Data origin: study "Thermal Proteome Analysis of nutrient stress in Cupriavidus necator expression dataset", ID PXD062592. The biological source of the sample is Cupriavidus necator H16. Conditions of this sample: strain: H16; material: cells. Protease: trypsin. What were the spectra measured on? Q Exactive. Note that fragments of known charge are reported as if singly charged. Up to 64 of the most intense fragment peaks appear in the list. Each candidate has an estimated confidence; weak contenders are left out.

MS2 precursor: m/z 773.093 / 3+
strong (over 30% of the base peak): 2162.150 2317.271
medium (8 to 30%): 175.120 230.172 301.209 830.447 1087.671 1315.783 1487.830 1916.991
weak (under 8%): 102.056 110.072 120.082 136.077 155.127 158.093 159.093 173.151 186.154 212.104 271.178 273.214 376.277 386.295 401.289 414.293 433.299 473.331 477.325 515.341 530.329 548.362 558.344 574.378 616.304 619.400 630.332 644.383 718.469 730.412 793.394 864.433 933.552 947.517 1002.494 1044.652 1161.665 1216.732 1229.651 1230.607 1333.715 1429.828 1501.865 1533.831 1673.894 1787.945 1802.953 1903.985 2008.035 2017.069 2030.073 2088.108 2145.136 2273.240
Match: (tmt)-ALTEADGDLDK(tmt)AEELLR (almost certain)
Matched intensity: 67% | Bond coverage: 12 of 16 | Organism: Cupriavidus necator | Residues the ladder does not order: A5-D6, G7-D8, L9-D10, A12-E13
Annotation:
  2317.271 precursor
  230.172 cleaved tag
  1087.671 y7
  1487.830 y11
  175.120 y1
  1315.783 y9
  830.447 b6
  301.209 b1
  1916.991 b14
  1002.494 b8
  414.293 b2
  644.383 b4
  401.289 y3
  2030.073 b15
  2017.069 y16
  273.214 a1
  1903.985 y15
  1230.607 b10
  1787.945 b13
  515.341 b3
  1673.894 y13
  158.093 y1-NH3
  530.329 y4
  386.295 a2
  271.178 y2-NH3
  102.056 Imm-E
  730.412 y6
  1802.953 y14
  558.344 int K(tmt)AE